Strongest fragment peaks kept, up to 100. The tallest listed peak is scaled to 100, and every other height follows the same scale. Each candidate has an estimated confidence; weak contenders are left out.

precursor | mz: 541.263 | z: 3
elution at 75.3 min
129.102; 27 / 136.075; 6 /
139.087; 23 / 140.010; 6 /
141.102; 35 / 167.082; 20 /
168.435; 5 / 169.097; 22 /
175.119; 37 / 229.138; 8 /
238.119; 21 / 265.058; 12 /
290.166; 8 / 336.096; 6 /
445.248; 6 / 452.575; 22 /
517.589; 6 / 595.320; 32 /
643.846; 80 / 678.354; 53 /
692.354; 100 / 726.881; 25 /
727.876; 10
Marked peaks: 175.119 = y1 +R, 290.166 = y4^2+ +FKE, 595.320 = y9^2+, 643.846 = y10^2+ +P, 169.097 = b2 +AP, 336.096 = b3 +S(ph), 678.354 = y11-H3PO4^2+, 726.881 = y12-H3PO4^2+, 238.119 = b3-H3PO4, 141.102 = a2, 265.058 = int. PS(ph)
ID: APS(ph)PPRVEEFKER (99%)
Modified residues: phosphorylation on S3
Elemental formula: C68H109N20O24P
Monoisotopic mass: 1620.7661 Da
Intensity explained: 58%
Protein match: Twitchin (unc-22, Q23551)

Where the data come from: Sample from Caenorhabditis elegans. Recorded for this sample: material: whole animals, neuronal proteins labelled by TurboID; genotype: pan-neuronal pkc-1(A160E) gain of function; pan-neuronal TurboID; time: young adult; extract: streptavidin-enriched proteins, phosphopeptides. The enzyme used for digestion was trypsin. Data were collected with HCD fragmentation on Q Exactive HF.